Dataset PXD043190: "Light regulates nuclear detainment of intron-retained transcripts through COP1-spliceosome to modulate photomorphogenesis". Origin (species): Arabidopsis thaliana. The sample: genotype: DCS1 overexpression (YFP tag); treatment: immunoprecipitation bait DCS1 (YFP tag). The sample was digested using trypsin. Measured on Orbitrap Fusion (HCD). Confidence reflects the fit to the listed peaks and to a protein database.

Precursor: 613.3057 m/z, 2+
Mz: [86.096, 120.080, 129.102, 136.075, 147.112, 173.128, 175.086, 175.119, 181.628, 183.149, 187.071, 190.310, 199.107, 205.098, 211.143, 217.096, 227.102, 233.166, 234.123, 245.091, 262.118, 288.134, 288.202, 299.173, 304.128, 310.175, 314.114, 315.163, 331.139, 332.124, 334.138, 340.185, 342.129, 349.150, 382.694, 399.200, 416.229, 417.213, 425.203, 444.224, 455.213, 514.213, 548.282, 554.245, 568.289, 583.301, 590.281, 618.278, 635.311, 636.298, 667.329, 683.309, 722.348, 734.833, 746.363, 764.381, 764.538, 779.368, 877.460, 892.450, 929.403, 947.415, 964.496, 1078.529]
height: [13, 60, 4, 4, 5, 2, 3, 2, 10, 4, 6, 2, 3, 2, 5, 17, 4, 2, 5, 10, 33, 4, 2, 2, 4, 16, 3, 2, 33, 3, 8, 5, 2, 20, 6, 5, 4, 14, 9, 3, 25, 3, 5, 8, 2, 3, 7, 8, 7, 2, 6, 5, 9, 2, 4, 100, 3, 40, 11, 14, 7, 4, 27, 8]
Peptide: FNSLPLEDYK
Chance of being right: 99%
Molecular formula: C57H84N12O18; Monoisotopic mass: 1224.6027 Da; Matched intensity: 67%; Specificity: one end was not made by the enzyme
Identified fragments: y1 147.112, y2 310.175, y3 425.203, y4 554.245, y5 667.329, y6 764.381, y6(2+) 382.694, y7 877.460, y8 964.496, y9 1078.529, b2 262.118, b3 349.150, y1-H2O 129.102, y6-H2O 746.363, b2-NH3 245.091, b3-H2O 331.139, b3-NH3 332.124, b4-H2O 444.224, a2 234.123, internal LP-CO 183.149, internal LP 211.143, internal NSL 315.163, internal PLE 340.185, internal PLED 455.213, internal PLEDY 618.278, Imm-L/I 86.096, Imm-F 120.080, Imm-Y 136.075